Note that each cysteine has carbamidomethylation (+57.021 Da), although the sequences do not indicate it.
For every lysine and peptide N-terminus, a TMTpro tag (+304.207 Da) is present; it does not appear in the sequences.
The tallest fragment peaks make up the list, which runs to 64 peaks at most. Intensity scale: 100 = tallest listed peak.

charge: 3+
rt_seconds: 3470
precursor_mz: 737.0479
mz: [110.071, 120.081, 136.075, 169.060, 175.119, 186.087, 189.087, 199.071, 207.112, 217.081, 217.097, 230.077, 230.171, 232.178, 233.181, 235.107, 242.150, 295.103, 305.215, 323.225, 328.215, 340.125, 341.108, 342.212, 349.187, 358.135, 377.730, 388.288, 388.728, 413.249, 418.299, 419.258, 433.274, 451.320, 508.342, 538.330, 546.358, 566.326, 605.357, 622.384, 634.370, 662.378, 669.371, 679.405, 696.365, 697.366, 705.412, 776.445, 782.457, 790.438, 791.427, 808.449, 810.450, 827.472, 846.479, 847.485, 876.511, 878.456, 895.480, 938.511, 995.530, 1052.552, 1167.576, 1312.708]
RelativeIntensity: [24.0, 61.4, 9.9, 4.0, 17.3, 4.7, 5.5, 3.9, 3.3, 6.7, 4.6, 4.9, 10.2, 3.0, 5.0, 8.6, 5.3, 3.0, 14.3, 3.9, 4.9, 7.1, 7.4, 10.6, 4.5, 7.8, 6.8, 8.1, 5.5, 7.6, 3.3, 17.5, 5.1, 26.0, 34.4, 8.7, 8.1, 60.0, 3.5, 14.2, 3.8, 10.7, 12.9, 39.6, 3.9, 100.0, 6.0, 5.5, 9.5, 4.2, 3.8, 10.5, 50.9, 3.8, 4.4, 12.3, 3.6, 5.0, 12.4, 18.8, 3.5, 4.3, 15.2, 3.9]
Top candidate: NFMIQGGDFSEGNGK
Assignment confidence: 99%
Calculated mass: 2208.1130 Da
Backbone bonds with an ion: 14 of 14
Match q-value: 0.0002
From protein: NK-tumor recognition protein (NKTR, P30414)
Organism: Homo sapiens
Residues whose order the peaks leave open: none
Peaks accounted for: 120.081 = imm F, 186.087 = int. QG, 189.087 = int. SE-CO, 199.071 = int. SE-H2O, 207.112 = int. FS-CO, 217.081 = int. SE, 217.097 = int. FS-H2O, 230.077 = int. GGD, 235.107 = int. FS, 242.150 = int. IQ, 305.215 = tag ion, 358.135 = int. QGGD, 419.258 = b1, 451.320 = y1, 508.342 = y2, 538.330 = a2, 566.326 = b2, 605.357 = y3-NH3, 622.384 = y3, 662.378 = y4-NH3, 669.371 = a3, 679.405 = y4, 697.366 = b3, 782.457 = a4, 790.438 = y5-H2O, 791.427 = y5-NH3, 808.449 = y5, 810.450 = b4, 878.456 = y6-NH3, 895.480 = y6, 938.511 = b5, 995.530 = b6, 1052.552 = b7, 1167.576 = b8

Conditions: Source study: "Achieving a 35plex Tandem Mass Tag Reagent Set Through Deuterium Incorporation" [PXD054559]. Sample origin: Homo sapiens. Recorded for this sample: material: cells. Enzyme used for proteolysis: trypsin. Spectra were acquired by HCD fragmentation.